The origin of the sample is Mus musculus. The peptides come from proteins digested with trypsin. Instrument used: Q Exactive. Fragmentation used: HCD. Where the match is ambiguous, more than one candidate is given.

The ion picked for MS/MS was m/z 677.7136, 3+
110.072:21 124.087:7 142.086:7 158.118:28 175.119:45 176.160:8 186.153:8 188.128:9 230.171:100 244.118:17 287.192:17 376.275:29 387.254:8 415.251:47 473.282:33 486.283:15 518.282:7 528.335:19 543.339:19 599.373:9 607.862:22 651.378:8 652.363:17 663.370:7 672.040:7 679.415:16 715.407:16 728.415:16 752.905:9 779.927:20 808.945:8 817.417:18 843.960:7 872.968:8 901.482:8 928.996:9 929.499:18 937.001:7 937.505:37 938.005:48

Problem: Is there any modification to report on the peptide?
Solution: Yes, specifically a TMT 6/10/11-plex tag on the N-terminus and a TMT 6/10/11-plex tag on K6.

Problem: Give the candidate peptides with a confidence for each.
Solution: [+229.1629]-GQLAEK[+229.1629]ESQEQGLR (0.99)

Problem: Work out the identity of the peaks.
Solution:
intact tag	230.171
b2	415.251
y1	175.119
y4	473.282
b7^2+	607.862
b10^2+	779.927
b3	528.335
b6^2+	543.339
y7	817.417
b1	287.192
y9^2+	652.363
b5	728.415
b9^2+	715.407
b4	599.373
b8^2+	651.378
a2	387.254
y12^2+	808.945
y13^2+	872.968
b11^2+	843.960
precursor-NH3^3+	672.040

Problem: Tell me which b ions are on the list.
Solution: b1, b2, b3, b4, b5, b6, b7, b8, b9, b10 and b11.

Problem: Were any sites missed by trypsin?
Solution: The enzyme failed to cut after K6, giving a count of 1.